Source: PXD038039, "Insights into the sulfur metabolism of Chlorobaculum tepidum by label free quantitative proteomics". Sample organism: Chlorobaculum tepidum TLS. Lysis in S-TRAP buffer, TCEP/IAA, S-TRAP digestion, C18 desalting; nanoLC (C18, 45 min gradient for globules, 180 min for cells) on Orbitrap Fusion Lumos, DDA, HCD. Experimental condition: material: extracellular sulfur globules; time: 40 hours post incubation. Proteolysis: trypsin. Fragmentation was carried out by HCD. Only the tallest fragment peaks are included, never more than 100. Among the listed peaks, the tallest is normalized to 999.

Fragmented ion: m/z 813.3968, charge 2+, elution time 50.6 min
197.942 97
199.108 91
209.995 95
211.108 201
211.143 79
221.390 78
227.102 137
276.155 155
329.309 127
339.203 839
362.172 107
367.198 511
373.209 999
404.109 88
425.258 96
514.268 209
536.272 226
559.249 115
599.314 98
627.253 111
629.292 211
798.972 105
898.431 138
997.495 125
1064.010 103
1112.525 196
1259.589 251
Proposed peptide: (pyro)-QVGVFDVNTFYPEK (0.99)
Modified residues: cyclisation to pyroglutamate on the N-terminus | Elemental formula: C77H108N16O23 | Theoretical neutral mass: 1624.7773 Da | Precursor mass error: +1.1 ppm | Explained intensity: 79% | Protein match: Helicase HerA central domain-containing protein (CT1094, Q8KDF6) | Location: 235-248 | Measured neutral mass: 1624.779 Da | Residues the ladder does not order: Q1-V2, G3-V4, N8-F10, E13-K14
Peak labels:
199.108	int PE-CO
211.108	b2
227.102	int PE
276.155	y2
339.203	a4
362.172	int VFD
367.198	b4
373.209	y3
514.268	b5
536.272	y4
629.292	b6
898.431	y7
997.495	y8
1112.525	y9
1259.589	y10